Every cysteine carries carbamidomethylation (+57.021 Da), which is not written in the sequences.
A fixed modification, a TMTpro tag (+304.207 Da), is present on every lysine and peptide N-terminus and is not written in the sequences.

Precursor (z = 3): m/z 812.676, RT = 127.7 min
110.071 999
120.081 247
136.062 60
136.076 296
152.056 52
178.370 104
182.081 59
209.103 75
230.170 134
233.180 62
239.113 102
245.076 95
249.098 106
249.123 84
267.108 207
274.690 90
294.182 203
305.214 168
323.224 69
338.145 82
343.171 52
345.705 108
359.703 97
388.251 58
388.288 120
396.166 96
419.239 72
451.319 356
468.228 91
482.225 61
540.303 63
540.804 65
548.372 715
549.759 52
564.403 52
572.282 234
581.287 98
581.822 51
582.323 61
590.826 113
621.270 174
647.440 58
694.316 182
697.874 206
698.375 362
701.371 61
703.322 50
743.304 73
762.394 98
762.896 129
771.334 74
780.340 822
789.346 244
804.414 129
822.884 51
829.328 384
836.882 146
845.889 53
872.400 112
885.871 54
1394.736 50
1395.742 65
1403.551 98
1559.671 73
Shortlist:
  RGS(+79.97)MFYDEDGDLAHEFY (prob. 0.99)
Mods: phosphorylation on S3; Monoisotopic mass: 2435.0102 Da; Matched intensity: 53%; Backbone bonds with an ion: 7 of 16; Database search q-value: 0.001; Residues whose order the peaks leave open: R1-S3, M4-F5, Y6-D7, E8-D9, G10-D11, A13-F16
Explained peaks:
immonium H: 110.071
immonium F: 120.081
immonium Y: 136.076
y(1): 182.081
internal AH: 209.103
internal HE-CO: 239.113
internal DE: 245.076
internal HE-H2O: 249.098
internal HE: 267.108
b(3)-H3PO4++: 294.182
whole tag: 305.214
internal AHE: 338.145
b(3)++: 343.171
b(4)-H3PO4++: 359.703
b(5)++: 482.225
b(7)-H3PO4++: 572.282
b(7)++: 621.270
b(9)-H3PO4++: 694.316
b(9)++: 743.304
b(11)-H3PO4++: 780.340
b(11)++: 829.328
b(12)-H3PO4++: 836.882
b(13)-H3PO4++: 872.400
b(12)++: 885.871
b(11)-H3PO4: 1559.671

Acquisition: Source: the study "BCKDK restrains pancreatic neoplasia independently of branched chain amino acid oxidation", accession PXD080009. The sample originates from Mus musculus. Sample details: material: pancreas tissue; extract: phosphopeptide enrichment (Fe-NTA). Proteolytic enzyme: trypsin. These are HCD spectra acquired on Orbitrap Fusion Lumos.